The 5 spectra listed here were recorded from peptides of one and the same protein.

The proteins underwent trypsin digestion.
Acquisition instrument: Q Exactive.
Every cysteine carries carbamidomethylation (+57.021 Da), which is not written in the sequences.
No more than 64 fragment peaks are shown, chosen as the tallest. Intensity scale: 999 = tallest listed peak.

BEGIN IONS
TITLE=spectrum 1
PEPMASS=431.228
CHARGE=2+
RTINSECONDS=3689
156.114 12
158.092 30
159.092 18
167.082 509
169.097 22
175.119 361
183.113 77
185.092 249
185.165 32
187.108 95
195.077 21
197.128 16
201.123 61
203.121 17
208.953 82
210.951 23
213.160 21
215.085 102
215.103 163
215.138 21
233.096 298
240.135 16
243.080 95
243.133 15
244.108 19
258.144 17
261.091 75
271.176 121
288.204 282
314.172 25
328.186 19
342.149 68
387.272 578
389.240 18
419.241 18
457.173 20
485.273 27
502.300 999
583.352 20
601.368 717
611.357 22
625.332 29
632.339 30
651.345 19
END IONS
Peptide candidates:
#1 EMVDVLR [very strong]
Fragment ions: 158.092 [y1-NH3+] | 175.119 [y1+] | 185.165 [internal VL-CO] | 187.108 [internal VD-CO] | 213.160 [internal VL] | 215.103 [internal VD] | 233.096 [a2+] | 243.080 [b2-H2O+] | 261.091 [b2+] | 271.176 [y2-NH3+] | 288.204 [y2+] | 314.172 [internal VDV] | 328.186 [internal DVL] | 342.149 [b3-H2O+] | 387.272 [y3+] | 457.173 [b4-H2O+] | 485.273 [y4-NH3+] | 502.300 [y4+] | 583.352 [y5-H2O+] | 601.368 [y5+]

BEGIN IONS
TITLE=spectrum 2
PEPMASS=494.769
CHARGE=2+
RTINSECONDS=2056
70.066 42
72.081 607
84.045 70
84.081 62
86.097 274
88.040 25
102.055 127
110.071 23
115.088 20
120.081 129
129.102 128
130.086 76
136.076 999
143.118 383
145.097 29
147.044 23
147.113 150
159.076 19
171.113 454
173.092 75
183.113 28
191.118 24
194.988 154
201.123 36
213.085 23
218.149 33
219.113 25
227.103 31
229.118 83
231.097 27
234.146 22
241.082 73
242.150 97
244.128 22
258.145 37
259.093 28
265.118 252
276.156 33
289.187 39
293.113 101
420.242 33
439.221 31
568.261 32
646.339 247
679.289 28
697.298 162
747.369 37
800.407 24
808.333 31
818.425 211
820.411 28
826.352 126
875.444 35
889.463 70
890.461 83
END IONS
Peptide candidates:
#1 VAATPESVSK [very strong]
Fragment ions: 70.066 [immonium P] | 72.081 [immonium V] | 84.045 [immonium E-H2O] | 84.081 [immonium K-NH3] | 102.055 [immonium E] | 129.102 [y1-H2O+] | 130.086 [y1-NH3+] | 143.118 [a2+] | 147.113 [y1+] | 171.113 [b2+] | 234.146 [y2+] | 242.150 [b3+] | 244.128 [internal AAT] | 420.242 [y4+] | 646.339 [y6+] | 800.407 [y8-H2O+] | 818.425 [y8+] | 889.463 [y9+]

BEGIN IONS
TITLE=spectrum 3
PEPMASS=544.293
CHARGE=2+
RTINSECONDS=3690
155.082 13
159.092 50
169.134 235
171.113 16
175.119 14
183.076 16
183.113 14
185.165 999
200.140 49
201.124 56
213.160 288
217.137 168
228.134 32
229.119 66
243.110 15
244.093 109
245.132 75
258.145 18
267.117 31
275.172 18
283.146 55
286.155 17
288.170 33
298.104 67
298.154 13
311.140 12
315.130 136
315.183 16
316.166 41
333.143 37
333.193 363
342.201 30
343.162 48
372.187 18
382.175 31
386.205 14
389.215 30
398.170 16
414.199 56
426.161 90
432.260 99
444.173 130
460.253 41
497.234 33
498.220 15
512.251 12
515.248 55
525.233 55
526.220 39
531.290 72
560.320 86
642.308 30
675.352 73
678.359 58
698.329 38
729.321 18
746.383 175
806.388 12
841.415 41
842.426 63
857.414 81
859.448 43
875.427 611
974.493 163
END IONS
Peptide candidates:
#1 IVEADQVWK [very strong]
Fragment ions: 159.092 [immonium W] | 185.165 [a2+] | 200.140 [internal QV-CO] | 201.124 [internal VE-CO] | 213.160 [b2+] | 228.134 [internal QV] | 229.119 [internal VE] | 244.093 [internal DQ] | 286.155 [internal VW] | 315.130 [internal ADQ] | 315.183 [y2-H2O+] | 316.166 [y2-NH3+] | 333.193 [y2+] | 342.201 [b3+] | 343.162 [internal DQV] | 414.199 [internal ADQV] | 432.260 [y3+] | 444.173 [internal EADQ] | 560.320 [y4+] | 675.352 [y5+] | 746.383 [y6+] | 857.414 [y7-H2O+] | 875.427 [y7+] | 974.493 [y8+]

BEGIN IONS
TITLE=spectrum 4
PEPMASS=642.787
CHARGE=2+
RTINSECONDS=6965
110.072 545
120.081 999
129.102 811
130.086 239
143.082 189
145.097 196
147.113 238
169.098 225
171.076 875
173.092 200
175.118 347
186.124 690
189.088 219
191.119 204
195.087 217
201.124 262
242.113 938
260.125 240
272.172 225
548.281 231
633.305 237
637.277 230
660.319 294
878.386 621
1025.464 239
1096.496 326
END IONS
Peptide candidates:
#1 STAFSMDCIPR [very strong]
Fragment ions: 120.081 [immonium F] | 145.097 [internal TA-CO] | 171.076 [b2-H2O+] | 173.092 [internal TA] | 175.118 [y1+] | 189.088 [b2+] | 242.113 [b3-H2O+] | 260.125 [b3+] | 272.172 [y2+] | 660.319 [y5+] | 878.386 [y7+] | 1025.464 [y8+] | 1096.496 [y9+]

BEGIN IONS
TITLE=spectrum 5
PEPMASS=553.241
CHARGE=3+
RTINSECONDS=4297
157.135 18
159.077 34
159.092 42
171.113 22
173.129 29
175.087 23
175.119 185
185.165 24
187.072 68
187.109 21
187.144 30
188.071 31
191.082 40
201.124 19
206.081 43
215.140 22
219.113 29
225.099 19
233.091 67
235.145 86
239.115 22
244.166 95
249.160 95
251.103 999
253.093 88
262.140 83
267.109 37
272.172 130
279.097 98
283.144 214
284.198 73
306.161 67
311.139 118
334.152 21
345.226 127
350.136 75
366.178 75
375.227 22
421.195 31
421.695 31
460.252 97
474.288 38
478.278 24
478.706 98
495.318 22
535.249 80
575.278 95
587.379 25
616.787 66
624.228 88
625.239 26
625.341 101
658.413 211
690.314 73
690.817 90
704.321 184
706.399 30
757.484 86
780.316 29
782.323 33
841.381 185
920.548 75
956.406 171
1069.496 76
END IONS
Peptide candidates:
#1 DYFYIDHEDDAVR [very strong]
Fragment ions: 159.077 [internal DA-CO] | 171.113 [internal AV] | 175.119 [y1+] | 187.072 [internal DA] | 225.099 [internal DH-CO] | 239.115 [internal HE-CO] | 251.103 [a2+] | 253.093 [internal DH] | 267.109 [internal HE] | 279.097 [b2+] | 283.144 [internal YF-CO] | 311.139 [internal YF] | 345.226 [y3+] | 366.178 [internal IDH] | 421.195 [y7++] | 421.695 [y7++ isotope] | 460.252 [y4+] | 478.706 [y8++] | 535.249 [y9++] | 575.278 [y5+] | 616.787 [y10++] | 690.314 [y11++] | 690.817 [y11++ isotope] | 704.321 [y6+] | 841.381 [y7+] | 956.406 [y8+] | 1069.496 [y9+]

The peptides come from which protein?
NAD(P) transhydrogenase, mitochondrial (THAPSDRAFT_8524, B8C9R3, Thalassiosira pseudonana).

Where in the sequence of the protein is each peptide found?
VAATPESVSK (75-84), IVEADQVWK (116-124), STAFSMDCIPR (169-179), DYFYIDHEDDAVR (407-419), EMVDVLR (931-937).

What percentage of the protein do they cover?
The sequence coverage is 50 of 1071 residues, equal to 5%.